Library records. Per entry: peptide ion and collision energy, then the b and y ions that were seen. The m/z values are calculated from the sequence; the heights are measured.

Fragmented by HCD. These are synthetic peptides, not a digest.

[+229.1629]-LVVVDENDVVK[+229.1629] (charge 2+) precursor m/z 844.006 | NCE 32
343.25 90 b1
376.28 83 y1
442.32 100 b2
475.34 39 y2
541.39 78 b3
574.41 60 y3
640.46 38 b4
689.44 11 y4
755.49 58 b5
803.48 19 y5
884.53 14 b6
932.53 39 y6
998.57 6 b7
1047.55 36 y7
1113.60 43 b8
1146.62 38 y8
1212.67 18 b9
1245.69 35 y9
1311.74 16 b10
1344.76 27 y10

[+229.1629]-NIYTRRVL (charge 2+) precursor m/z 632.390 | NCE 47
132.10 4 y1
231.17 15 y2
344.21 100 b1
387.27 33 y3
439.26 6 b5++
457.30 83 b2
517.31 13 b6++
543.37 12 y4
566.84 5 b7++
620.36 45 b3
721.41 24 b4
807.48 6 y6
877.51 20 b5

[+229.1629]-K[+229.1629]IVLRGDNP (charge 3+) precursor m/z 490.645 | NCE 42
116.07 88 y1
230.11 5 y2
294.22 42 b1++
350.76 40 b2++
400.29 100 b3++
456.84 49 b4++
558.26 6 y5
587.43 12 b1
620.91 22 b7++
671.35 8 y6
677.93 9 b8++
770.42 10 y7
799.58 5 b3
883.50 17 y8

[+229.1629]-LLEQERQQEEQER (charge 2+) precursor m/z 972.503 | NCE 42
175.12 100 y1
304.16 13 y2
343.25 98 b1
432.22 33 y3
456.34 46 b2
499.80 7 b6++
551.77 7 y8++
561.26 25 y4
563.82 2 b7++
585.38 51 b3
616.29 2 y9++
627.85 4 b8++
680.32 12 y10++
690.31 8 y5
692.38 6 b9++
713.44 27 b4
756.90 7 b10++
818.36 7 y6
820.93 5 b11++
842.48 25 b5
885.45 8 b12++
946.42 16 y7
998.58 7 b6
1102.52 2 y8
1126.64 3 b7
1383.74 3 b9
1512.79 2 b10

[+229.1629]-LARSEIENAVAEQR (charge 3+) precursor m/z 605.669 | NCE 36
175.12 100 y1
285.70 5 b3++
303.18 55 y2
343.25 8 b1
393.74 21 b5++
414.29 5 b2
432.22 5 y3
450.28 3 b6++
503.26 24 y4
514.80 16 b7++
571.82 37 b8++
602.33 16 y5
607.34 47 b9++
656.87 32 b10++
673.36 16 y6
692.39 26 b11++
736.88 5 y13++
756.91 16 b12++
787.41 16 y7
820.94 11 b13++
916.45 8 y8
1029.53 8 y9
1213.67 5 b9